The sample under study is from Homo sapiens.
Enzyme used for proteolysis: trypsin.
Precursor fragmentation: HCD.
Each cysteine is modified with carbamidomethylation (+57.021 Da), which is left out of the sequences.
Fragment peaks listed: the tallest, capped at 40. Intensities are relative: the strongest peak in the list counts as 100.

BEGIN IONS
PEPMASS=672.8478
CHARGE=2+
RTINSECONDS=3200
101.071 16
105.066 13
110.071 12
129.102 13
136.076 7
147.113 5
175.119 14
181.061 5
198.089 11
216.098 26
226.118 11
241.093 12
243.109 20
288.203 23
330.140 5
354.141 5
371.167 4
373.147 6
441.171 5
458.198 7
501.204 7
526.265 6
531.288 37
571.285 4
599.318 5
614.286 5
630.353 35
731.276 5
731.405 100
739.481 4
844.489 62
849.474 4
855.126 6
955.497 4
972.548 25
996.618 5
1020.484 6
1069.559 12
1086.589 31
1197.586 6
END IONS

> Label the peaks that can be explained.
imm(Q) 101.071 | y1 175.119 | b2-H2O 241.093 | int QN 243.109 | y2 288.203 | int QNQ 371.167 | b3 373.147 | b4 501.204 | y4 531.288 | y10-NH3^2+ 599.318 | b5 614.286 | y5 630.353 | y6 731.405 | y7 844.489 | y8 972.548 | y9-NH3 1069.559 | y9 1086.589

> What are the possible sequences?
[Carbamyl]-SQNQLTVNELR, almost certain, 99%

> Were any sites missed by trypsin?
No missed cleavages.